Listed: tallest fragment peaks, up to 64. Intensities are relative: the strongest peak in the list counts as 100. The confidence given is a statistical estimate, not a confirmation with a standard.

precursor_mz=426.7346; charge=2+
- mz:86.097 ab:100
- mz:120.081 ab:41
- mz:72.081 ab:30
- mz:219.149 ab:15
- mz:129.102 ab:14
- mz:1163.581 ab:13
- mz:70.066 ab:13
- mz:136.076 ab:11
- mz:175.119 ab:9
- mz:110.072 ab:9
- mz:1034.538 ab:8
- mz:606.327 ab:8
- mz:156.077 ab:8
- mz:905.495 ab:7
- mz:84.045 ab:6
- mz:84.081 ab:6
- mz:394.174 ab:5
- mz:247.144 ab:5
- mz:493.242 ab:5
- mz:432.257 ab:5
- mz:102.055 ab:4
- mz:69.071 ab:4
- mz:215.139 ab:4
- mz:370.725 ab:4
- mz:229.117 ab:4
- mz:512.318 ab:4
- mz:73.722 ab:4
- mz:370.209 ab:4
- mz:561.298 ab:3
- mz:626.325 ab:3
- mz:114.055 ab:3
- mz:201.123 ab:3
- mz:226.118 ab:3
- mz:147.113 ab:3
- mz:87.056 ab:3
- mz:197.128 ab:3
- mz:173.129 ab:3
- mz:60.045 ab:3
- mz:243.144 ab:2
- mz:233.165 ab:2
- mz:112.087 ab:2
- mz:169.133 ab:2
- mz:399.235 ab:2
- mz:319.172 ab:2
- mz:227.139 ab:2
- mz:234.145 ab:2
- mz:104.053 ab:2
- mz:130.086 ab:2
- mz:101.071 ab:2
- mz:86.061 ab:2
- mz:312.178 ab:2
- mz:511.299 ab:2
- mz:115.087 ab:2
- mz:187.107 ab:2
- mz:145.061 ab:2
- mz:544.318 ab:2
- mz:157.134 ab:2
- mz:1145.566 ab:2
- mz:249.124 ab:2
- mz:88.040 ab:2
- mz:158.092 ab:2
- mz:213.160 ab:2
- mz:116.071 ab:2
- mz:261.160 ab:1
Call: VFIVC[Carbamidomethyl]SK (0.80); else anything else (0.20)
Precursor neutral mass: 851.455 Da
Labelled peaks:
- mz:86.097 ab:100 = Imm-L/I
- mz:120.081 ab:41 = Imm-F
- mz:72.081 ab:30 = Imm-V
- mz:219.149 ab:15 = a2
- mz:129.102 ab:14 = y1-H2O
- mz:1163.581 ab:13 = ?
- mz:70.066 ab:13 = ?
- mz:136.076 ab:11 = ?
- mz:175.119 ab:9 = ?
- mz:110.072 ab:9 = ?
- mz:1034.538 ab:8 = ?
- mz:606.327 ab:8 = y5
- mz:156.077 ab:8 = ?
- mz:905.495 ab:7 = ?
- mz:84.045 ab:6 = ?
- mz:84.081 ab:6 = Imm-K-NH3
- mz:394.174 ab:5 = y3
- mz:247.144 ab:5 = b2
- mz:493.242 ab:5 = y4
- mz:432.257 ab:5 = ?
- mz:102.055 ab:4 = ?
- mz:69.071 ab:4 = ?
- mz:215.139 ab:4 = ?
- mz:370.725 ab:4 = ?
- mz:229.117 ab:4 = ?
- mz:512.318 ab:4 = ?
- mz:73.722 ab:4 = ?
- mz:370.209 ab:4 = ?
- mz:561.298 ab:3 = ?
- mz:626.325 ab:3 = ?
- mz:114.055 ab:3 = ?
- mz:201.123 ab:3 = ?
- mz:226.118 ab:3 = ?
- mz:147.113 ab:3 = y1
- mz:87.056 ab:3 = ?
- mz:197.128 ab:3 = ?
- mz:173.129 ab:3 = ?
- mz:60.045 ab:3 = Imm-S
- mz:243.144 ab:2 = ?
- mz:233.165 ab:2 = int. FI-CO
- mz:112.087 ab:2 = ?
- mz:169.133 ab:2 = ?
- mz:399.235 ab:2 = ?
- mz:319.172 ab:2 = ?
- mz:227.139 ab:2 = ?
- mz:234.145 ab:2 = y2
- mz:104.053 ab:2 = ?
- mz:130.086 ab:2 = y1-NH3
- mz:101.071 ab:2 = ?
- mz:86.061 ab:2 = ?
- mz:312.178 ab:2 = ?
- mz:511.299 ab:2 = ?
- mz:115.087 ab:2 = ?
- mz:187.107 ab:2 = ?
- mz:145.061 ab:2 = ?
- mz:544.318 ab:2 = ?
- mz:157.134 ab:2 = ?
- mz:1145.566 ab:2 = ?
- mz:249.124 ab:2 = ?
- mz:88.040 ab:2 = ?
- mz:158.092 ab:2 = ?
- mz:213.160 ab:2 = int. IV
- mz:116.071 ab:2 = ?
- mz:261.160 ab:1 = int. FI

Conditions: Taxonomy: Nematostella vectensis. Proteins were proteolysed with trypsin. Spectrometer: Q Exactive. Charge deconvolution was applied to those fragments whose charge was readable.